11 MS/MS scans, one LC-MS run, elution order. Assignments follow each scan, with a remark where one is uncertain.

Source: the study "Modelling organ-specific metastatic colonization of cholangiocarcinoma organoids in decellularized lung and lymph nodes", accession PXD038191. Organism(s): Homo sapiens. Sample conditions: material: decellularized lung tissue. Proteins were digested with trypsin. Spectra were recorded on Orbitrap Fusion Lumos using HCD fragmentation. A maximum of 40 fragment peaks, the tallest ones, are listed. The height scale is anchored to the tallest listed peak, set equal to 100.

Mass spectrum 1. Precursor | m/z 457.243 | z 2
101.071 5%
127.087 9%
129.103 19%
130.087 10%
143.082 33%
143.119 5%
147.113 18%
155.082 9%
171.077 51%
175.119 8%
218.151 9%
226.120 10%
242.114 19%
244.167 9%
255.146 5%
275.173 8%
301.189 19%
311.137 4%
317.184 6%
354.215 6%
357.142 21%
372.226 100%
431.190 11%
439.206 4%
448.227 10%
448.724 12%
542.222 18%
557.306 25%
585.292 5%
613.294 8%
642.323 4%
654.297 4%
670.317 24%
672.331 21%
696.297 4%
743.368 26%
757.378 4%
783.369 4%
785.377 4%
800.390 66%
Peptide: RPETQ(+0.98)GPK
Conf.: 95%
Explained intensity: 18%; Taxon: Homo sapiens; Neutral mass: 912.471 Da
Matched peaks: 147.113 (y1), 244.167 (y2), 301.189 (y3), 757.378 (y7), 613.294 (b5), 670.317 (b6), 129.103 (y1-18), 130.087 (y1-17), 642.323 (a6)

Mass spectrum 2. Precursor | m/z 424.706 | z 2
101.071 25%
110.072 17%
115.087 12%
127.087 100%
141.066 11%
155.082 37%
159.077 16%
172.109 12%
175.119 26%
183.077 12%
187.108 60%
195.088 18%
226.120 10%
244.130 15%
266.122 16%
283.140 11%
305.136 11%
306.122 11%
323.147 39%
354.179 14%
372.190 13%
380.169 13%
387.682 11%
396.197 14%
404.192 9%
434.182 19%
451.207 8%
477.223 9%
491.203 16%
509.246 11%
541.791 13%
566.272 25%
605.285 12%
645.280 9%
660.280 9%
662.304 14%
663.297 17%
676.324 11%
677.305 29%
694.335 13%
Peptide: GPQGHQGPA
Conf.: 99%
Explained intensity: 71%; Taxon: Homo sapiens; Neutral mass: 847.397 Da
Matched peaks: 187.108 (y2), 244.130 (y3), 372.190 (y4), 509.246 (y5), 566.272 (y6), 694.335 (y7), 396.197 (y8^2), 155.082 (b2), 283.140 (b3), 477.223 (b5), 605.285 (b6), 662.304 (b7), 226.120 (y3-18), 354.179 (y4-18), 677.305 (y7-17), 387.682 (y8-17^2), 645.280 (b7-17), 127.087 (a2), 195.088 (int(GH)), 323.147 (int(QGH)), 380.169 (int(GHQG)), 451.207 (int(QGHQ)), 101.071 (Imm-Q), 110.072 (Imm-H)

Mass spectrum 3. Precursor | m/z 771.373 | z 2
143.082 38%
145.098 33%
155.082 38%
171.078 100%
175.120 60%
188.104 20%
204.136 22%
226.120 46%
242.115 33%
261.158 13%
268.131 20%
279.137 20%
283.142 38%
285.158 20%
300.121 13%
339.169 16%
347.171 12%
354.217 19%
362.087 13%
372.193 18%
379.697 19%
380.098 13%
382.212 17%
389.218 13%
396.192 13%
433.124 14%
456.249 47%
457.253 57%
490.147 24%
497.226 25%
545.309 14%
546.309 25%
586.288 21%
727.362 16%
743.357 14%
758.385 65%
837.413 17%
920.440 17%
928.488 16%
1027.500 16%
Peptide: GPSGPGC(+57.02)KGEPGLDGR at M+1
Conf.: 35%
Neutral mass: 1540.731 Da (M+1 peak)
Matched peaks: 175.120 (y1), 347.171 (y3), 928.488 (y9), 155.082 (b2), 242.115 (b3), 396.192 (b5)

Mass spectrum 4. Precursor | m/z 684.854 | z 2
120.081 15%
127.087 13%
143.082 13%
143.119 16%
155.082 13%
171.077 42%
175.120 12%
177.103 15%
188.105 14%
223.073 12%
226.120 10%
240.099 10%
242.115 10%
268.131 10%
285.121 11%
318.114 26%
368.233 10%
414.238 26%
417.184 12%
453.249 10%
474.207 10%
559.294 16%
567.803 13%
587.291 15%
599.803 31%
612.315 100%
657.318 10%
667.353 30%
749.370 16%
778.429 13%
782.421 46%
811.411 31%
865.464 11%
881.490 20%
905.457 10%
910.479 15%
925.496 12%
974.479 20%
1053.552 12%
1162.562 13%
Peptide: GIP(+15.99)GM(+15.99)VGLP(+15.99)GPP(+15.99)GR
Conf.: 35%
Neutral mass: 1367.693 Da
Matched peaks: 175.120 (y1), 612.315 (y6), 782.421 (y8), 881.490 (y9), 599.803 (y12^2), 587.291 (b6), 567.803 (y12-64^2), 143.119 (a2), 559.294 (a6), 268.131 (int(P(+15.99)GP)), 318.114 (int(P(+15.99)GM(+15.99))), 417.184 (int(P(+15.99)GM(+15.99)V)), 474.207 (int(P(+15.99)GM(+15.99)VG))

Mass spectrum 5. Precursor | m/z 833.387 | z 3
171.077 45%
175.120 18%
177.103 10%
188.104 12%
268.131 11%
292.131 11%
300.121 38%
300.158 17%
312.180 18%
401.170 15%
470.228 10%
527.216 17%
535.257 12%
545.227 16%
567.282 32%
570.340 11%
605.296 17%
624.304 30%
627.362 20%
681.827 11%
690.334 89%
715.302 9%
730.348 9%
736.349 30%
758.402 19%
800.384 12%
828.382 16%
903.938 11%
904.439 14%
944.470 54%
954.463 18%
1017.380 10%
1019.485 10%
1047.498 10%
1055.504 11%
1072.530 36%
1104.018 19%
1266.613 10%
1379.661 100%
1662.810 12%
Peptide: SGFP(+15.99)GETGSP(+15.99)GIP(+15.99)GHQGEMGPLGQR
Conf.: 75%
Neutral mass: 2497.139 Da
Matched peaks: 175.120 (y1), 570.340 (y5), 627.362 (y6), 758.402 (y7), 944.470 (y9), 1072.530 (y10), 605.296 (y11^2), 1266.613 (y12), 1379.661 (y13), 690.334 (y13^2), 1662.810 (y16), 903.938 (y18^2), 954.463 (y19^2), 1047.498 (y21^2), 1104.018 (y22^2), 736.349 (y22^3), 292.131 (b3), 1055.504 (y10-17), 681.827 (y13-17^2), 171.077 (int(P(+15.99)G)), 300.121 (int(P(+15.99)GE)), 401.170 (int(P(+15.99)GET)), 545.227 (int(P(+15.99)GETGS)), 904.439 (y18^2 M+1)

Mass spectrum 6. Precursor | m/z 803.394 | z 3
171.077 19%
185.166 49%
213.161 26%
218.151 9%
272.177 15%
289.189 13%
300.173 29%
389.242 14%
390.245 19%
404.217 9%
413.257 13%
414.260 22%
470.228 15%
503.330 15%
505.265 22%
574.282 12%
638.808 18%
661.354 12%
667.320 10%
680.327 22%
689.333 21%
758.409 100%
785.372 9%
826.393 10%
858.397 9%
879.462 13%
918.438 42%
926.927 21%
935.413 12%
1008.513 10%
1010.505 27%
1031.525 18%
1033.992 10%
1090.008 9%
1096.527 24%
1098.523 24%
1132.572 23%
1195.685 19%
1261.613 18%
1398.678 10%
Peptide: VLETLHDAMHETLC(+57.02)PGVTDAAK
Conf.: 99%
Explained intensity: 70%; Taxon: Homo sapiens; Neutral mass: 2407.160 Da
Matched peaks: 218.151 (y2), 289.189 (y3), 404.217 (y4), 505.265 (y5), 661.354 (y7), 758.409 (y8), 918.438 (y9), 1031.525 (y10), 1132.572 (y11), 1261.613 (y12), 1398.678 (y13), 858.397 (y16^2), 926.927 (y17^2), 1033.992 (y19^2), 1098.523 (y20^2), 213.161 (b2), 879.462 (b8), 1010.505 (b9), 574.282 (b10^2), 638.808 (b11^2), 689.333 (b12^2), 1090.008 (y20-17^2), 680.327 (b12-18^2), 185.166 (a2), 470.228 (int(PGVTD))

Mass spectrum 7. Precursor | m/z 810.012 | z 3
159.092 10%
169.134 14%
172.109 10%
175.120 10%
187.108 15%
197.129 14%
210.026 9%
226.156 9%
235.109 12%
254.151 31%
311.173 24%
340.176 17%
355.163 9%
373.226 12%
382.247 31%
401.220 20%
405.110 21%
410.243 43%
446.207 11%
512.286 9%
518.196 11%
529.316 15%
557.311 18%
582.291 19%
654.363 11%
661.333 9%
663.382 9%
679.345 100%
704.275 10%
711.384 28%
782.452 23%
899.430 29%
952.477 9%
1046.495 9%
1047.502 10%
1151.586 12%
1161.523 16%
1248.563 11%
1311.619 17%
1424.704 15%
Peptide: N(+0.98)EC(+57.02)LWTDM(+15.99)LSN(+0.98)FGYPGYQSK
Conf.: 90%
Explained intensity: 42%; Taxon: Homo sapiens; Neutral mass: 2427.014 Da
Matched peaks: 582.291 (y5), 679.345 (y6), 340.176 (y6^2), 899.430 (y8), 1046.495 (y9), 1161.523 (y10), 1248.563 (y11), 405.110 (b3), 518.196 (b4), 704.275 (b5), 661.333 (y6-18), 401.220 (int(LWT)), 446.207 (int(PGYQ)), 159.092 (Imm-W), 1047.502 (y9 M+1)

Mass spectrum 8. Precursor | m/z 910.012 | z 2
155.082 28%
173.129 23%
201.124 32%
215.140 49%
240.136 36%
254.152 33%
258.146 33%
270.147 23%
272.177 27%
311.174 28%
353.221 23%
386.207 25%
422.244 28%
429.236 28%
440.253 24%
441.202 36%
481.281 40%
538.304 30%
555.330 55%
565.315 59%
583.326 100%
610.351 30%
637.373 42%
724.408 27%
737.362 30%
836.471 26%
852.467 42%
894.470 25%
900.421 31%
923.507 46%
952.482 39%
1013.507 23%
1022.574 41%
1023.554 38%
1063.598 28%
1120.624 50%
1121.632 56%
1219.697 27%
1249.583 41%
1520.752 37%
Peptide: AGAGLGGVPGVGGLGVSAGAVVP
Conf.: 90%
Explained intensity: 45%; Taxon: Homo sapiens; Neutral mass: 1818.009 Da
Matched peaks: 215.140 (y2), 583.326 (b8), 836.471 (b11), 1063.598 (b14), 1120.624 (b15), 1219.697 (b16), 1121.632 (y14-18), 565.315 (b8-18), 555.330 (a8), 240.136 (int(VSA-18)), 254.152 (int(GVP)), 258.146 (int(VSA)), 311.174 (int(GGVP)), 353.221 (int(VPGV)), 481.281 (int(PGVGGL))

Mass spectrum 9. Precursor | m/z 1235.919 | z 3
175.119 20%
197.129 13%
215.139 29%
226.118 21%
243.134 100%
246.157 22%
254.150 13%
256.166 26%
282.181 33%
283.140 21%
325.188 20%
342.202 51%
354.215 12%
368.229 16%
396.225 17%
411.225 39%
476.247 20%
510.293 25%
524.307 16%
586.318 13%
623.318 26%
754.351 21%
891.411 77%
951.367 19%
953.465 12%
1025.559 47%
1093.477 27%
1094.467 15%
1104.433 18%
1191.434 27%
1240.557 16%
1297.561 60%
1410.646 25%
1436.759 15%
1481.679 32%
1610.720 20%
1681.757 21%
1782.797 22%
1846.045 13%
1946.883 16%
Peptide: LEVISVLQNDQAM(+15.99)GGSTYTAEALGFSDHMFTEAR at M+1
Conf.: 90%
Explained intensity: 57%; Taxon: Homo sapiens; Neutral mass: 3704.735 Da (M+1 peak)
Matched peaks: 175.119 (y1), 246.157 (y2), 476.247 (y4), 623.318 (y5), 754.351 (y6), 891.411 (y7), 1093.477 (y9), 1240.557 (y10), 1297.561 (y11), 1410.646 (y12), 1481.679 (y13), 1610.720 (y14), 1681.757 (y15), 1782.797 (y16), 243.134 (b2), 342.202 (b3), 524.307 (b5-18), 215.139 (a2)

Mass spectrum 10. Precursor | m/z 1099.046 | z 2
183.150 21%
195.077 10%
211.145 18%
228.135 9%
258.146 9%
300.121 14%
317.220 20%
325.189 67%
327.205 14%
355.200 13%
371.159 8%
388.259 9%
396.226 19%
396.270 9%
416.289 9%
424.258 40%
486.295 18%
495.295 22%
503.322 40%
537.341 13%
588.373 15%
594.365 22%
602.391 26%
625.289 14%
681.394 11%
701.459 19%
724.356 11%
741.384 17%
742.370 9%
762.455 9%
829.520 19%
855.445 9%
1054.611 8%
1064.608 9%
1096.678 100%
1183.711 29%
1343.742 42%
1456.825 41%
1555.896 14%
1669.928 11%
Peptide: QM(+15.99)GGNTN(+0.98)TGAALN(+0.98)FTLSLLQK
Conf.: 25%
Alternatives: QM(+15.99)GGN(+0.98)TNTGAALN(+0.98)FTLSLLQK, probability 20%; QM(+15.99)GGN(+0.98)TN(+0.98)TGAALNFTLSLLQK, probability 5%
The doubt is over which residue is modified.
Neutral mass: 2196.077 Da
Matched peaks (top candidate): 388.259 (y3), 588.373 (y5), 701.459 (y6), 1064.608 (y9), 258.146 (y2-17)

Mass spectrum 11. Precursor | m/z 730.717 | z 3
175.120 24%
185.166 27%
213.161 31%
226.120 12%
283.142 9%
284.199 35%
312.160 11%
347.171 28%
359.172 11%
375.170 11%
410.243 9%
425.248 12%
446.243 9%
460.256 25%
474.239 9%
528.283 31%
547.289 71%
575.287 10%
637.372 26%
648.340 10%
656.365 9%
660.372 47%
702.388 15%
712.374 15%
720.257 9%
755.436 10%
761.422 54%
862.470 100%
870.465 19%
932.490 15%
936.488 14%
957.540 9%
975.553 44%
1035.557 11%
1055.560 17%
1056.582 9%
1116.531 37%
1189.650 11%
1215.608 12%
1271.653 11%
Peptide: VLALGSDVDMDVLTTLSLGDR
Conf.: 99%
Explained intensity: 67%; Taxon: Homo sapiens; Neutral mass: 2189.129 Da
Matched peaks: 175.120 (y1), 347.171 (y3), 460.256 (y4), 547.289 (y5), 660.372 (y6), 761.422 (y7), 862.470 (y8), 975.553 (y9), 1189.650 (y11), 213.161 (b2), 284.199 (b3), 656.365 (b7), 755.436 (b8), 870.465 (b9), 1116.531 (b11), 1215.608 (b12), 957.540 (y9-18), 185.166 (a2)